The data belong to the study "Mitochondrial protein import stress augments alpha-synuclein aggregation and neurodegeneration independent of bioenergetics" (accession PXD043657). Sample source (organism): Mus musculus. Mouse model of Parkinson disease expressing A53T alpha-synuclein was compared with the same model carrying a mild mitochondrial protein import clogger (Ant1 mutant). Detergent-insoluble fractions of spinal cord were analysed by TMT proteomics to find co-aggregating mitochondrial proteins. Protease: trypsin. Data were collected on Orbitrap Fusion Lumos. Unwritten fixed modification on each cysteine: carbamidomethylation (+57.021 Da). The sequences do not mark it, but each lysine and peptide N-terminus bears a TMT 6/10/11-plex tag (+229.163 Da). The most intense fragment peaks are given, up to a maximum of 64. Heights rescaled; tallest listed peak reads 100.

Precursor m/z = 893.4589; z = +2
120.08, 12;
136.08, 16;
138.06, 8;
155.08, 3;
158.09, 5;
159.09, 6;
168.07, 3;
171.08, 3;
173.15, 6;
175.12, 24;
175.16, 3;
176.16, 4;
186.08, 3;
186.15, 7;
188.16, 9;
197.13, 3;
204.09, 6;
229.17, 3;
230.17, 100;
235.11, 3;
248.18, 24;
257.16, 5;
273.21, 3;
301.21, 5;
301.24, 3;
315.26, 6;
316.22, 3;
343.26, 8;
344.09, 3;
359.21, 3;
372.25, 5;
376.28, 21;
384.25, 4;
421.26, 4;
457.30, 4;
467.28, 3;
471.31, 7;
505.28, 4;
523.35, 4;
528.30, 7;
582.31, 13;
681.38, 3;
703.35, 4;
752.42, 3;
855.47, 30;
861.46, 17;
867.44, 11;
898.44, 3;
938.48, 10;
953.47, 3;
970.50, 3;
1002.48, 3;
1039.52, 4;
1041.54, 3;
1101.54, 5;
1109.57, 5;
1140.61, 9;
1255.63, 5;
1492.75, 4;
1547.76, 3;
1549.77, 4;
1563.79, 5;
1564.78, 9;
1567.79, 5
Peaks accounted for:
m/z 120.08: immonium F
m/z 136.08: immonium Y
m/z 158.09: y1-NH3
m/z 175.12: y1
m/z 230.17: whole tag
m/z 257.16: y2-NH3
m/z 384.25: b2
m/z 421.26: y3
m/z 467.28: b3-CH4SO
m/z 505.28: y4-NH3
m/z 582.31: b4-CH4SO
m/z 681.38: b5-CH4SO
m/z 752.42: b6-CH4SO
m/z 855.47: y7
m/z 861.46: p-CH4SO 2+
m/z 867.44: b7-CH4SO
m/z 938.48: b8-CH4SO
m/z 953.47: y8-NH3
m/z 970.50: y8
m/z 1002.48: b8
m/z 1041.54: y9
m/z 1101.54: b9-CH4SO
m/z 1140.61: y10
m/z 1255.63: y11
Call: PGM[Oxidation]DVADAYVTFVR
How sure: 90%
Other contenders: P[Oxidation]GMDVADAYVTFVR, 5%
The doubt is over which residue is modified.
Share of listed intensity explained: 58%
Bonds covered: 9 of 13
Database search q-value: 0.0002
Source protein: Calcium-dependent secretion activator 1 (Cadps, Q80TJ1)
Position in protein: 1227-1240